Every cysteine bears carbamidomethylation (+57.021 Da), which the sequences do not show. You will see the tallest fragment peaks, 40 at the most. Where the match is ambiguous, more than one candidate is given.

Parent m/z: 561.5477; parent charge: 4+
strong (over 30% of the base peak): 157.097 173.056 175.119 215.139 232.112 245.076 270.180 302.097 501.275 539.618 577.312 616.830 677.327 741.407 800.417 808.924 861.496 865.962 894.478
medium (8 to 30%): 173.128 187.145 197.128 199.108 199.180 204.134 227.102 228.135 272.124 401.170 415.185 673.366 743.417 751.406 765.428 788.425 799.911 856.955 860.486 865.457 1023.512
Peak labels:
175.119 → y(1)+
808.924 → y(14)++
302.097 → int. GDE
577.312 → y(15)+++
539.618 → y(14)+++
501.275 → y(13)+++
800.417 → y(14)-NH3++
157.097 → b(2)+
865.962 → y(15)++ M+1
799.911 → y(14)-H2O++
751.406 → y(13)++
856.955 → y(15)-NH3++
272.124 → b(3)+
415.185 → int. GDEI
865.457 → y(15)++
401.170 → b(4)+
Sequence: VGDEIIN(deam)GTIAERLEEATRR
Assignment confidence: good
Mods: deamidation on N7
Elemental formula: C93H159N29O35
Calculated monoisotopic mass: 2242.1553 Da
Mass error: +2.8 ppm
Share of listed intensity explained: 46%
Backbone bonds with an ion: 7 of 19
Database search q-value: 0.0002
Neutral mass: 2242.162 Da

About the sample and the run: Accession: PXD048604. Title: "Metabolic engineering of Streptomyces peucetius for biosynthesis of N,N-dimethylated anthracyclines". Biological source: Streptomyces peucetius subsp. caesius. Enzyme: trypsin. The spectra come from Q Exactive HF, and fragmentation was by HCD.